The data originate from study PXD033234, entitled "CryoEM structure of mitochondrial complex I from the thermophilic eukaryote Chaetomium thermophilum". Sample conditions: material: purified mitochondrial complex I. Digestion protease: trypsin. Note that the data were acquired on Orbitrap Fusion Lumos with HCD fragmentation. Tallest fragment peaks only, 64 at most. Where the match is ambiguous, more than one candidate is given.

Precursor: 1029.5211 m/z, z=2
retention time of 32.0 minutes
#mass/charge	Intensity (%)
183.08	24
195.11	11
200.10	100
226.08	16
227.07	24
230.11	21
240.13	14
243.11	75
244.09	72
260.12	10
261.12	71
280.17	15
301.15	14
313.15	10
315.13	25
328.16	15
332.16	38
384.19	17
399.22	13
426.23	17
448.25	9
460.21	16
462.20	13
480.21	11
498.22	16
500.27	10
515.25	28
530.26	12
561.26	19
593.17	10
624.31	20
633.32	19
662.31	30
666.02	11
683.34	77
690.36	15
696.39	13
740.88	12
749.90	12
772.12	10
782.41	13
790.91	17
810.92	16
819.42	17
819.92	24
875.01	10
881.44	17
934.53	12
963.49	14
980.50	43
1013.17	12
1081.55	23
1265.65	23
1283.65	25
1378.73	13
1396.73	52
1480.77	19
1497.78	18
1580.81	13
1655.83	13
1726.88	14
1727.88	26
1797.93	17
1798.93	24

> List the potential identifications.
KEEQPAPTVTTTITTGAAQN
Assignment confidence: 99%

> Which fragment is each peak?
200.10: AQ internal | 230.11: TGA internal | 240.13: b2-H2O+ | 243.11: y2-H2O+ | 244.09: y2-NH3+ | 260.12: TTG internal | 261.12: y2+ | 301.15: TGAA internal | 315.13: y3-NH3+ | 328.16: GAAQ internal | 332.16: y3+ | 399.22: PTVT internal | 460.21: y5+ | 498.22: b4-NH3+ | 500.27: PTVTT internal | 515.25: b4+ | 561.26: y6+ | 633.32: b12-H2O++ | 662.31: y7+ | 683.34: b6+ | 690.36: b13-NH3++ | 740.88: b14-NH3++ | 790.91: b15-H2O++ | 819.42: b16-H2O++ | 819.92: b16-H2O++ iso1 | 881.44: b8+ | 963.49: b19++ | 980.50: b9+ | 1081.55: b10+ | 1265.65: b12-H2O+ | 1283.65: b12+ | 1378.73: b13-H2O+ | 1396.73: b13+ | 1497.78: b14+ | 1580.81: b15-H2O+ | 1726.88: b17+ | 1727.88: b17+ iso1 | 1797.93: b18+ | 1798.93: b18+ iso1